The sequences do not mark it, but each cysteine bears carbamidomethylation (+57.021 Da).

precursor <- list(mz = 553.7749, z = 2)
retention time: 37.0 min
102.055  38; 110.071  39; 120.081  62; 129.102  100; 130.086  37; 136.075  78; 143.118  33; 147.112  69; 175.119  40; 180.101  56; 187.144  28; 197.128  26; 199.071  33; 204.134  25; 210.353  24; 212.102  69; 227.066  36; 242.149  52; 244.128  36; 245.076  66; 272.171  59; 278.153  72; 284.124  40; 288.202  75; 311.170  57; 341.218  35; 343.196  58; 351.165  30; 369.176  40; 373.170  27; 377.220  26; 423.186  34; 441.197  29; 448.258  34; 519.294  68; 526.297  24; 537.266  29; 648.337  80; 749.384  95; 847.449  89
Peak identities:
* 147.112 = y1
* 278.153 = y2
* 377.220 = y3
* 448.258 = y4
* 519.294 = y5
* 648.337 = y6
* 749.384 = y7
* 245.076 = b2
* 129.102 = y1-H2O
* 130.086 = y1-NH3
* 227.066 = b2-H2O
* 441.197 = b4-H2O
* 102.055 = a1
* 242.149 = int. AAV
* 373.170 = int. TEAA
Top candidate: EDLTEAAVMK (prob. 0.99)
Modifications: none; Elemental formula: C46H79N11O18S; Calculated monoisotopic mass: 1105.5325 Da; Share of listed intensity explained: 43%; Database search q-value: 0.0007; From protein: Coactosin-like protein (LOC116291949, A0A6P8HQV9); Protein positions: 125-134; Neutral mass: 1105.535 Da; Order not shown by the fragments: E1-D2

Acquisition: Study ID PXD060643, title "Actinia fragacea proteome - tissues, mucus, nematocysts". The sample originates from Actinia fragacea. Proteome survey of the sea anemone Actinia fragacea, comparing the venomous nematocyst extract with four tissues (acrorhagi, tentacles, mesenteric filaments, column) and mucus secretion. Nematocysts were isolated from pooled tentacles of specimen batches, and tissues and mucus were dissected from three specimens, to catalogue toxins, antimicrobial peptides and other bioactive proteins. Experimental condition: material: nematocysts; extract: SDT buffer protein extract, trypsin digest. Peptides were produced with trypsin as the protease. The mass spectrometer used for acquisition was Q Exactive HF.